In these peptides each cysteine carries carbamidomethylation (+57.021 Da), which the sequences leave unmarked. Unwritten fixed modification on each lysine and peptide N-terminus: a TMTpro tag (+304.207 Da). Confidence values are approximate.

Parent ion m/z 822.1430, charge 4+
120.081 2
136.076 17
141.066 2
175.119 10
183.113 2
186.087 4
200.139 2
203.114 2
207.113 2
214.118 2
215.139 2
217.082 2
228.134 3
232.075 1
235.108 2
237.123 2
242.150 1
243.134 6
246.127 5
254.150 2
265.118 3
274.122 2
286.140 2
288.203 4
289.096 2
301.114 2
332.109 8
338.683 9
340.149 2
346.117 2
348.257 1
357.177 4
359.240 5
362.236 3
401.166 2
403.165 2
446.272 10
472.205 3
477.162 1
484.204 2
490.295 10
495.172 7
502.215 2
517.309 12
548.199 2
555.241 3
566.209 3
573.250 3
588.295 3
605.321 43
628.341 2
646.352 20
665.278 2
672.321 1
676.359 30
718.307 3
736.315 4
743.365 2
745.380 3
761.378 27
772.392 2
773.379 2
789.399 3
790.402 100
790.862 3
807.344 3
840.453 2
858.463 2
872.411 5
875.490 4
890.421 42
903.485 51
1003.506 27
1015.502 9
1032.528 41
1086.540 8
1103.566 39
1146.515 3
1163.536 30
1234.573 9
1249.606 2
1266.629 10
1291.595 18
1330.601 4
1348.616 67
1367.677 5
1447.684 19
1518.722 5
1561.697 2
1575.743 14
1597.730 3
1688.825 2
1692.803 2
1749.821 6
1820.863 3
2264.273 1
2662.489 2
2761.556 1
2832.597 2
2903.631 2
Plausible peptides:
  GQDANLEAYTDDLGAVGGACLEDEASALR (99%)
Molecular formula: C130[13C]7H218N36[15N]2O53S
Precursor mass error: +0.0 ppm
Explained intensity: 91%
Backbone bonds with an ion: 27 of 28
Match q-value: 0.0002
Organism: Rattus norvegicus
Neutral mass: 3284.543 Da
Fragment assignments: Y immonium at 136.076, y(1) at 175.119, int(AN) at 186.087, int(NL-CO) at 200.139, int(AY-CO) at 207.113, int(VGG) at 214.118, int(LE-CO) at 215.139, int(TD) at 217.082, int(NL) at 228.134, int(AC) at 232.075, int(AY) at 235.108, int(YT-CO) at 237.123, int(LGA) at 242.150, int(LE) at 243.134, int(CL-CO) at 246.127, int(YT) at 265.118, int(CL) at 274.122, int(DLG) at 286.140, y(2) at 288.203, int(GAC) at 289.096, int(DAN) at 301.114, int(TDD) at 332.109, int(GGAC) at 346.117, int(NLE) at 357.177, y(3) at 359.240, b(1) at 362.236, int(DDLG) at 401.166, int(CLE) at 403.165, y(4) at 446.272, b(2) at 490.295, int(YTDD) at 495.172, y(5) at 517.309, b(3)-NH3 at 588.295, b(3) at 605.321, y(6)-H2O at 628.341, y(6) at 646.352, b(4) at 676.359, y(7)-H2O at 743.365, y(7) at 761.378, b(5)-H2O at 772.392, b(5)-NH3 at 773.379, b(5) at 790.402, y(8)-H2O at 872.411, a(6) at 875.490, y(8) at 890.421, b(6) at 903.485, y(9) at 1003.506, b(7)-NH3 at 1015.502, b(7) at 1032.528, b(8)-NH3 at 1086.540, b(8) at 1103.566, y(10)-NH3 at 1146.515, y(10) at 1163.536, y(11) at 1234.573, b(9)-NH3 at 1249.606, b(9) at 1266.629, y(12) at 1291.595, y(13)-H2O at 1330.601, y(13) at 1348.616, b(10) at 1367.677, y(14) at 1447.684, y(15) at 1518.722, y(16) at 1575.743, b(12) at 1597.730, y(17) at 1688.825, b(13)-H2O at 1692.803, b(14)-H2O at 1749.821, b(15)-H2O at 1820.863

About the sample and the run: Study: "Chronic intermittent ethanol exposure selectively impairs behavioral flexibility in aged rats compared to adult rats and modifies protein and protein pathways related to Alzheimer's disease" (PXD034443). The sample derives from Rattus norvegicus. The sample: material: hippocampus; time: aged (70 weeks old at start); tmt mix: ethanol gavage and water gavage rats; fraction: 6. Protease used: trypsin. Instrument of acquisition: Q Exactive HF.